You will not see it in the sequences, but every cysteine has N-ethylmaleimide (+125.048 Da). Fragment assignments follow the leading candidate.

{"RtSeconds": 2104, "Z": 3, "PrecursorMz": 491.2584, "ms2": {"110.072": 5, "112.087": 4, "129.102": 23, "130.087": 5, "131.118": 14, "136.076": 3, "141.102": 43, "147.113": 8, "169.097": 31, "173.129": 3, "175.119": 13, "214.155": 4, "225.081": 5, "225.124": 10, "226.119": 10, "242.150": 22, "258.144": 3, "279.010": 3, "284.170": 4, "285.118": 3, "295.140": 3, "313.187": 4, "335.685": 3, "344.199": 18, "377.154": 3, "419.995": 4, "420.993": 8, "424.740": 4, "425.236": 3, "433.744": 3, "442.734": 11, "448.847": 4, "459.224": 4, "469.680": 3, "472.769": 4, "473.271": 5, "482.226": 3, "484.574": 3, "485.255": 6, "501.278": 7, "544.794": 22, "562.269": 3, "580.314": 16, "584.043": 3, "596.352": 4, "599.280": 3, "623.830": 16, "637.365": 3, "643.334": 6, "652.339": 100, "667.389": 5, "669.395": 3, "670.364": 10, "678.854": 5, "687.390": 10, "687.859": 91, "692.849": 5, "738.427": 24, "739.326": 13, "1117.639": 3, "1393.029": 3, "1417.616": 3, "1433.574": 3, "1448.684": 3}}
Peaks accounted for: 175.119: y1+ +R, 687.390: y6+, 344.199: y6++, 472.769: y9++ +SGI, 501.278: y10++ +G, 544.794: y11++ +S, 580.314: y12++ +A, 623.830: y13++ +S, 652.339: y14++ +G, 687.859: y15++ +A, 169.097: b2+ +PA, 226.119: b3+ +G, 670.364: y6-NH3+, 335.685: y6-NH3++, 643.334: y14-H2O++, 678.854: y15-H2O++, 295.140: b4-H2O+, 141.102: a2+, 485.255: parent-H2O+++, 258.144: int SGI, 112.087: Imm-R-NH3, 473.271: y9++ 13C
Suggested sequence: PAGSASGSGIPASTRR (almost certain)
PTMs: none
Calculated monoisotopic mass: 1470.7539 Da
Backbone bonds with an ion: 9 of 15
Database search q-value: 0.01
From protein: non-specific serine/threonine protein kinase (sti, M9PI41)
Location: 30-45
Taxon: Drosophila melanogaster
Order taken from the database: S8-I10, P11-R15

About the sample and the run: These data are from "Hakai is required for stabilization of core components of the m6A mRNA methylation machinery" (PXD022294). The analysed material came from Drosophila melanogaster. Experimental condition: strain: S2R+; material: cells; genotype: control knockdown (lacZ dsRNA). Proteolysis was carried out with trypsin. Fragment spectra were generated by HCD and measured on Q Exactive Plus.